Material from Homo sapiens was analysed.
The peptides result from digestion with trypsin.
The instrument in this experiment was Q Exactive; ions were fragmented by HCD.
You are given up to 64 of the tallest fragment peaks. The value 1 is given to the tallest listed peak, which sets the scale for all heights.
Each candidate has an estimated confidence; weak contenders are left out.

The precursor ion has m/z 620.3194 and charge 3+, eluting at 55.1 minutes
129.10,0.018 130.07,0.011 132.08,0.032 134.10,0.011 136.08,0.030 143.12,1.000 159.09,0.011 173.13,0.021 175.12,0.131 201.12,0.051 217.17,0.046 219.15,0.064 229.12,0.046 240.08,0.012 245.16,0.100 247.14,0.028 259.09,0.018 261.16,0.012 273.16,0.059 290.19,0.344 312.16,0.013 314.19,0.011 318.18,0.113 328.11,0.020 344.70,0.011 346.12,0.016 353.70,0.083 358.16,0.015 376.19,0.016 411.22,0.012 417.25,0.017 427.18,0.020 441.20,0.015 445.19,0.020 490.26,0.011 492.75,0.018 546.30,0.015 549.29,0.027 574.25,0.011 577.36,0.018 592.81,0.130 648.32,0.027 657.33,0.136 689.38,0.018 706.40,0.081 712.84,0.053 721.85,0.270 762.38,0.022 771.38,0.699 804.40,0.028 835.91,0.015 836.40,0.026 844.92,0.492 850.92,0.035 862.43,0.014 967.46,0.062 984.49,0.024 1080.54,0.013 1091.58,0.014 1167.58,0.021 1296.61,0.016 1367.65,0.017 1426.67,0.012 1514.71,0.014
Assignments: [(175.12, "y1 +R"), (577.36, "y4 +FVR"), (706.40, "y5 +E"), (353.70, "y5++"), (411.22, "y6++ +D"), (984.49, "y7 +Y"), (492.75, "y7++"), (549.29, "y8++ +I"), (592.81, "y9++ +S"), (657.33, "y10++ +E"), (721.85, "y11++ +E"), (771.38, "y12++ +V"), (844.92, "y13++ +F"), (318.18, "b2 +(cam)-IF"), (417.25, "b3 +V"), (546.30, "b4 +E"), (314.19, "y2-NH3"), (689.38, "y5-NH3"), (344.70, "y5-H2O++"), (804.40, "y6-NH3"), (967.46, "y7-NH3"), (1080.54, "y8-NH3"), (1167.58, "y9-NH3"), (1296.61, "y10-NH3"), (648.32, "y10-H2O++"), (712.84, "y11-H2O++"), (835.91, "y13-H2O++"), (836.40, "y13-NH3++"), (143.12, "a1"), (290.19, "a2"), (173.13, "int. SI-CO"), (201.12, "int. SI"), (219.15, "int. FV-CO"), (229.12, "int. VE"), (247.14, "int. FV"), (259.09, "int. EE"), (328.11, "int. EES-H2O"), (346.12, "int. EES"), (358.16, "int. VEE"), (376.19, "int. FVE"), (445.19, "int. VEES"), (136.08, "Imm-Y")]
Top hit: (cam)-IFVEESIYDEFVRR (highly likely)
Precursor error: +5.5 ppm
Matched intensity: 89%
Cleavages seen: 11 of 13
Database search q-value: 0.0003
Species: Homo sapiens
Measured neutral mass: 1857.936 Da